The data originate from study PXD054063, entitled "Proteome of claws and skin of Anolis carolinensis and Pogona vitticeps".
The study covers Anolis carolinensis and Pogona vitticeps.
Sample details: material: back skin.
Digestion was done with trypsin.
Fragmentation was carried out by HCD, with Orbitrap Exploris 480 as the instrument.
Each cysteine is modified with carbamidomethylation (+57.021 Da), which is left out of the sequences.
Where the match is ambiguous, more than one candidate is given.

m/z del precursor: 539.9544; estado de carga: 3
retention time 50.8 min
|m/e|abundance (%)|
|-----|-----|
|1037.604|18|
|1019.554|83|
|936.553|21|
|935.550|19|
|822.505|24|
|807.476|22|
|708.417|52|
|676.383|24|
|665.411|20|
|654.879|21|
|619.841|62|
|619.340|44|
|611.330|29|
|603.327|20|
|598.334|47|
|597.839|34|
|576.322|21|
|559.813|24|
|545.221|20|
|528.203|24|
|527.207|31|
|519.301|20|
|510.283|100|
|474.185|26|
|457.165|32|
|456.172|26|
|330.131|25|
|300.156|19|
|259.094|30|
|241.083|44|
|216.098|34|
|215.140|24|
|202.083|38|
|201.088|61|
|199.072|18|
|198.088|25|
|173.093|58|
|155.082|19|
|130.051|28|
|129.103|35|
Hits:
1. AEEGIVPDKEYVLR (90%)
Formula: C72H116N18O24 | Matched intensity: 30% | Protein's organism: Pogona vitticeps | Observed mass: 1616.841 Da | Residues the ladder does not order: A1-E2, G4-I5, P7-D8, K9-R14
Peak assignments: 510.28 y8^2+, 1019.55 y8, 201.09 b2, 173.09 a2, 330.13 b3, 559.81 y9^2+, 807.48 y6, 300.16 int(EGI)